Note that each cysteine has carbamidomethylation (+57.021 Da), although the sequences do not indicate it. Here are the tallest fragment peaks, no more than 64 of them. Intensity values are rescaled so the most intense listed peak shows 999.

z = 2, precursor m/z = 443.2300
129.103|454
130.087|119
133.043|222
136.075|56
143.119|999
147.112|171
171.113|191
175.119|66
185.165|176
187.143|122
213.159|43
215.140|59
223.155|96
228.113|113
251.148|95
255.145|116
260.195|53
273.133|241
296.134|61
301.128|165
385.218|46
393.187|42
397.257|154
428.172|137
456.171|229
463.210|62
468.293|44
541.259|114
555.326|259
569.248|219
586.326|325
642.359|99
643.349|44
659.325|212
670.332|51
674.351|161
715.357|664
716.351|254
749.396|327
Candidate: AVCSAHLK (confidence 0.90)
Elemental formula: C37H64N12O11S
Error: -9.4 ppm
Matched intensity: 48%
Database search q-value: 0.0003
Neutral mass: 884.445 Da
Residues whose order the peaks leave open: A1-V2
Annotation: y1-18 (129.103), y1-17 (130.087), immonium C(cam) (133.043), a2 (143.119), y1 (147.112), b2 (171.113), y2 (260.195), internal SAH (296.134), y3 (397.257), y4 (468.293), y5 (555.326), y6 (715.357)

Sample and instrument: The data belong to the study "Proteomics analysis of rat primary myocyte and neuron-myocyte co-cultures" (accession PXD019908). Source organism: Rattus norvegicus. Experimental condition: material: neonatal cardiomyocyte and sympathetic neuron co-culture cells; treatment: co-culture with sympathetic stellate neurons. The proteins underwent trypsin digestion. The measurements were made on Q Exactive.